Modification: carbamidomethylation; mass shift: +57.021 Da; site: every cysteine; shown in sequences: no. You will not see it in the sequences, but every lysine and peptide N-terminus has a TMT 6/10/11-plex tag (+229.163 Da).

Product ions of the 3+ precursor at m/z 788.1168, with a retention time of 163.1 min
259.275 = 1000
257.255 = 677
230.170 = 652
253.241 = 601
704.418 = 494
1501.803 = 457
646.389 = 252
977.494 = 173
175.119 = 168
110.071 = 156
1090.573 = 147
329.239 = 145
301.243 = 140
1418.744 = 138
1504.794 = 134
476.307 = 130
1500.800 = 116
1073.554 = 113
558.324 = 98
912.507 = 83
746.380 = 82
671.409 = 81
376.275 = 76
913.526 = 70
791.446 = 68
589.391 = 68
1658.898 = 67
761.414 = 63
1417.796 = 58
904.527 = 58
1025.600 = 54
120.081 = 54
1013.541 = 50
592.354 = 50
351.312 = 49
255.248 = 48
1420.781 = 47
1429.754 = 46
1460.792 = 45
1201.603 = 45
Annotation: 120.081 [Imm-F] | 175.119 [y1] | 230.170 [intact tag] | 301.243 [a1] | 329.239 [b1] | 476.307 [b2] | 589.391 [b3] | 646.389 [y6] | 704.418 [b4] | 761.414 [y7] | 977.494 [y9] | 1073.554 [y10-17] | 1090.573 [y10]
ID: VFLDPNKLSEDGTISLR 0.99
Formula: C100[13C]8H178N24[15N]2O32
Precursor mass error: -1.0 ppm
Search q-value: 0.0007
Observed mass: 2361.329 Da

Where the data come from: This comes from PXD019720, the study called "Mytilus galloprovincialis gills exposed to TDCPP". The sample was prepared from Mytilus galloprovincialis. Experimental condition: run type: fraction series; material: gills; mixed conditions: control, solvent control (acetone) and TDCPP 10 µg/L at 7 and 28 days; extract: high pH reversed-phase peptide fraction; fraction: fraction 7. enzyme=trypsin. The mass spectrometer was LTQ Orbitrap Elite.